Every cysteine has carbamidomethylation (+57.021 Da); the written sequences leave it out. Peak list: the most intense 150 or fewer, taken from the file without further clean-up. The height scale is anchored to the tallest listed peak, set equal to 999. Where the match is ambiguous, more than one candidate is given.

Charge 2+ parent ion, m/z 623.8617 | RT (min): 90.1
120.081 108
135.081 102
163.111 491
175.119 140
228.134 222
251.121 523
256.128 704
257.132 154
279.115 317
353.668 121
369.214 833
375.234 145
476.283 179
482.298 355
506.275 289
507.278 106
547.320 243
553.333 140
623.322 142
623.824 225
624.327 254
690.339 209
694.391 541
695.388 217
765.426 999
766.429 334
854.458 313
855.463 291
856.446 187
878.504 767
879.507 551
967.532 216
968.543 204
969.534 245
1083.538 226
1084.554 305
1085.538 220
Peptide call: (+27.99)-NIILAFASTLR (confidence 0.90)
Theoretical neutral mass: 1245.7081 Da; Precursor error: +0.6 ppm; Intensity explained: 56%; Species: Mus musculus; Precursor neutral mass: 1245.709 Da
Peak identities: [(765.426, "y7+"), (369.214, "b3+"), (878.504, "y8+"), (256.128, "b2+"), (879.507, "y8+ M+1"), (694.391, "y6+"), (482.298, "b4+"), (766.429, "y7+ M+1"), (547.320, "y5+"), (228.134, "a2+"), (695.388, "y6+ M+1"), (476.283, "y4+"), (257.132, "b2+ M+1"), (553.333, "b5+"), (175.119, "y1+"), (120.081, "Imm-F")]

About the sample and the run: Material from Mus musculus was analysed. Sample conditions: material: tibialis anterior muscle (pooled); extract: diGly (K-ε-GG) ubiquitin remnant peptide enrichment. The proteins had been digested by trypsin. Precursors were fragmented using HCD; instrument: Orbitrap Fusion Lumos.